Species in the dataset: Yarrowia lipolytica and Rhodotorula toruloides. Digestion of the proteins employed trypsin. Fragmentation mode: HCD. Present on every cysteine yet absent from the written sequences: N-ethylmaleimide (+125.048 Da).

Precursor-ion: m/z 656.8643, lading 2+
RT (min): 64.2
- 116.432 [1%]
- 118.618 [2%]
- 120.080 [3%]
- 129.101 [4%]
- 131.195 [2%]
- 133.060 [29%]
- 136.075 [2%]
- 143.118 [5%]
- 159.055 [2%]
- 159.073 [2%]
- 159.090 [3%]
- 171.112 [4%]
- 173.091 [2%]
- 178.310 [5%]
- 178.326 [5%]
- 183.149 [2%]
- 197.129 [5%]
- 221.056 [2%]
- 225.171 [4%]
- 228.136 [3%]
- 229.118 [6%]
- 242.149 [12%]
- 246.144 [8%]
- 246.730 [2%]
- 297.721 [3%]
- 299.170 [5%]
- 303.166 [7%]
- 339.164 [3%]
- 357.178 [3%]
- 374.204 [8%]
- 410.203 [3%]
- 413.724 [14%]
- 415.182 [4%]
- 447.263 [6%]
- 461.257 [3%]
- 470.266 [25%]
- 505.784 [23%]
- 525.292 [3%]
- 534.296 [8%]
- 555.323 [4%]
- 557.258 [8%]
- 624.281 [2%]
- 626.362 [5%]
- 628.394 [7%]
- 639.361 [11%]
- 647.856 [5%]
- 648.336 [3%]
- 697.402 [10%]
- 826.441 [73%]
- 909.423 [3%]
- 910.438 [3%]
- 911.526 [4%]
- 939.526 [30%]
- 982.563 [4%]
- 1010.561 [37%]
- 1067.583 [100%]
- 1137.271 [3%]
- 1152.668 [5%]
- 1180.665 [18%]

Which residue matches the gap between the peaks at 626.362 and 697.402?
The peaks are 71.040 apart, matching alanine (A) with residue mass 71.037.

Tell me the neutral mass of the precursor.
1311.714 Da, which is the difference m/z − 1.00728 multiplied by 2.

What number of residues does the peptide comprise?
The peptide has 13 residues.

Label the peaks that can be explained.
133.060 → y1 +N
246.144 → y2 +L
303.166 → y3 +G
374.204 → y4 +A
555.323 → b5
626.362 → b6 +A
697.402 → b7 +A
826.441 → b8 +E
413.724 → b8^2+
939.526 → b9 +I
470.266 → b9^2+
1010.561 → b10 +A
505.784 → b10^2+
1067.583 → b11 +G
534.296 → b11^2+
1180.665 → b12 +L
228.136 → y2-H2O
229.118 → y2-NH3
357.178 → y4-NH3
461.257 → b9-H2O^2+
525.292 → b11-H2O^2+
911.526 → a9
982.563 → a10
1152.668 → a12
647.856 → precursor-H2O^2+
143.118 → int(AV-CO)
171.112 → int(AV)
242.149 → int(IAG)

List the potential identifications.
1) RAVLDAAEIAGLN: 99%

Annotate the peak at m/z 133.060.
Peak m/z 133.060 -> y1: the last residue (N), charge 1+.